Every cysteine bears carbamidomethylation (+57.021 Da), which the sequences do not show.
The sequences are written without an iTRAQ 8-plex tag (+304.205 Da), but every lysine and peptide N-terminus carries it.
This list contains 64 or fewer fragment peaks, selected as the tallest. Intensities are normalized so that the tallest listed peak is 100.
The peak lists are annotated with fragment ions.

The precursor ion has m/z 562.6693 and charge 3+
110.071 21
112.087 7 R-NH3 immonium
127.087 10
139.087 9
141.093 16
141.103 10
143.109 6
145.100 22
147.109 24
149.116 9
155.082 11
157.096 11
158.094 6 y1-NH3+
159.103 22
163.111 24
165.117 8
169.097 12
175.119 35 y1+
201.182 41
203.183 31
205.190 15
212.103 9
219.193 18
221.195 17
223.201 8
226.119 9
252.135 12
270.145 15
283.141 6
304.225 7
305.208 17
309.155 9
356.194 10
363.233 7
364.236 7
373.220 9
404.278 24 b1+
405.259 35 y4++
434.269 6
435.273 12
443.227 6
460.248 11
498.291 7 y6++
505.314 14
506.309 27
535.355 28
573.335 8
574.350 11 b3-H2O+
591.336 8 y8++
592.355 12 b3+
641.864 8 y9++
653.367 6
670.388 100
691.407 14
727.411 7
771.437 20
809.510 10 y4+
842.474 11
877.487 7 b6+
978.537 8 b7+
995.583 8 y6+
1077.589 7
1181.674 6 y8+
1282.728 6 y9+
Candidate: VTSVADTTKR, probability 0.99
Mods: only the fixed ones
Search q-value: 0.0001
Neutral mass: 1684.986 Da
Order taken from the database: A5-D6, T8-K9

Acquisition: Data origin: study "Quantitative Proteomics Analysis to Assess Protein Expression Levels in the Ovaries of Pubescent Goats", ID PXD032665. Source organism: Capra hircus. Experimental condition: strain: Anhui white goat; material: ovary; itraq mix: prepubertal and pubertal ovaries. The proteins were cleaved with trypsin. Run on Q Exactive HF.